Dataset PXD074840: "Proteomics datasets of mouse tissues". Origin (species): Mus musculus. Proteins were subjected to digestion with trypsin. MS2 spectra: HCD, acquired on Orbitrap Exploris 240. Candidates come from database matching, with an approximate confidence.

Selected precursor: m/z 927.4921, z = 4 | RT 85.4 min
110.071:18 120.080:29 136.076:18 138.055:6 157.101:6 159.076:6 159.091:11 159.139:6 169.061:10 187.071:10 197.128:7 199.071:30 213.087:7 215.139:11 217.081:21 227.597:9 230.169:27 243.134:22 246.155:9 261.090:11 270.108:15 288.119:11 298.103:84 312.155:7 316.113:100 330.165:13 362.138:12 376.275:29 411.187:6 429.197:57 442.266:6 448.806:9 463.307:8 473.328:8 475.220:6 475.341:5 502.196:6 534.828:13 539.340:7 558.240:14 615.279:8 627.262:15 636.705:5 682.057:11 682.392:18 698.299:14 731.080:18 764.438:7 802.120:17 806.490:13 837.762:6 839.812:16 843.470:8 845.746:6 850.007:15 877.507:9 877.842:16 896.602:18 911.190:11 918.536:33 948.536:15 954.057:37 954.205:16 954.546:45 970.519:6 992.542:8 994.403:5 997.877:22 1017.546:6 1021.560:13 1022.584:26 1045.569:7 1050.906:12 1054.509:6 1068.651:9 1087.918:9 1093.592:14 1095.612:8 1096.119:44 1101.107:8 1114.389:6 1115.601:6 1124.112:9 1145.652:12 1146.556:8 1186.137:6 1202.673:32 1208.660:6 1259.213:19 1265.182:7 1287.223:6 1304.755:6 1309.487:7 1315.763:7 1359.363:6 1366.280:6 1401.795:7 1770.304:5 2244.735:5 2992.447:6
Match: (+42.01)-GSELESAMETLINVFHAHSGK(+229.16)EGDK(+229.16)YK(+229.16) - 0.99
Chemical formula: C155[13C]12H263N38[15N]3O51S | Calculated mass: 3705.9281 Da | Matched intensity: 78% | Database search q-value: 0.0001 | Protein: Protein S100 (S100a1, Q91V77) | Residues: 2-28 | Protein's organism: Mus musculus | Neutral mass: 3705.939 Da
Fragment ions: 110.071: immonium H | 120.080: immonium F | 136.076: immonium Y | 159.076: a2 | 169.061: b2-H2O | 187.071: b2 | 197.128: internal TL-H2O | 199.071: internal SE-H2O | 215.139: internal TL | 217.081: internal SE | 230.169: tag ion | 243.134: internal EL | 261.090: internal ME | 288.119: a3 | 298.103: b3-H2O | 312.155: internal SEL-H2O | 316.113: b3 | 330.165: internal SEL | 362.138: internal MET | 376.275: y1 | 411.187: b4-H2O | 429.197: b4 | 442.266: internal TLIN | 448.806: y3++ | 475.220: internal METL | 534.828: y5++ | 539.340: y2 | 558.240: b5 | 627.262: b6-H2O | 682.057: y12+++ | 682.392: y12+++ isotope | 698.299: b7-H2O | 731.080: y13+++ | 802.120: y15+++ | 806.490: y8++ | 839.812: y16+++ | 850.007: y9++ | 877.507: y17+++ | 877.842: y17+++ isotope | 896.602: y3 | 911.190: y18+++ | 918.536: y10++ | 954.057: y11++ | 954.205: y19+++ | 954.546: y19+++ isotope | 997.877: y20+++ | 1021.560: y21+++ | 1022.584: y12++ | 1068.651: y5 | 1093.592: y23+++ | 1096.119: y13++ | 1145.652: y14++ | 1202.673: y15++ | 1259.213: y16++ | 1315.763: y17++ | 1366.280: y18++